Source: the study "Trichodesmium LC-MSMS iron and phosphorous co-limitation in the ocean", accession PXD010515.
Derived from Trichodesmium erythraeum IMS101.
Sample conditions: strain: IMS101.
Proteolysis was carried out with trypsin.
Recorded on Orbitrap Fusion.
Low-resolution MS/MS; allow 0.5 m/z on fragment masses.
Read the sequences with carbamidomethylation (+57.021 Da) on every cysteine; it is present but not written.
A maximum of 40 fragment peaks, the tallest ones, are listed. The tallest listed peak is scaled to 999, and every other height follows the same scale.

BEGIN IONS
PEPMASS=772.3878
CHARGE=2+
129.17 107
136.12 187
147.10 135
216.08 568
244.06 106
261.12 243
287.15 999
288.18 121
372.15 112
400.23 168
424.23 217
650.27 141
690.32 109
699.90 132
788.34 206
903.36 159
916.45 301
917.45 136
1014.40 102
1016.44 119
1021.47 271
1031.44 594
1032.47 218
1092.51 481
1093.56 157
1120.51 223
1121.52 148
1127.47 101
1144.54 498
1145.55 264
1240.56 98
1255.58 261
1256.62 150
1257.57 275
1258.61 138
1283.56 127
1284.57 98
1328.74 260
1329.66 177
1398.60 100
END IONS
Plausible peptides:
* SQALIDGAATAVYNK and a sodium ion in place of a proton (+21.982 Da), position not fixed by the fragments (0.90)
Protein's organism: Trichodesmium erythraeum
Annotation:
129.17  y1-H2O
136.12  Imm-Y
147.10  y1
216.08  b2
244.06  y2-NH3
261.12  y2
287.15  b3
372.15  a4
400.23  b4
424.23  y3
650.27  b6
690.32  b7-NH3
1014.40  y10-NH3
1021.47  b11
1031.44  y10
1032.47  y10 isotope
1092.51  a12
1120.51  b12
1121.52  b12 isotope
1127.47  y11-NH3
1144.54  y11
1145.55  y11 isotope
1240.56  y12-NH3
1255.58  a13
1257.57  y12
1258.61  y12 isotope
1283.56  b13
1284.57  b13 isotope
1328.74  y13
1329.66  y13 isotope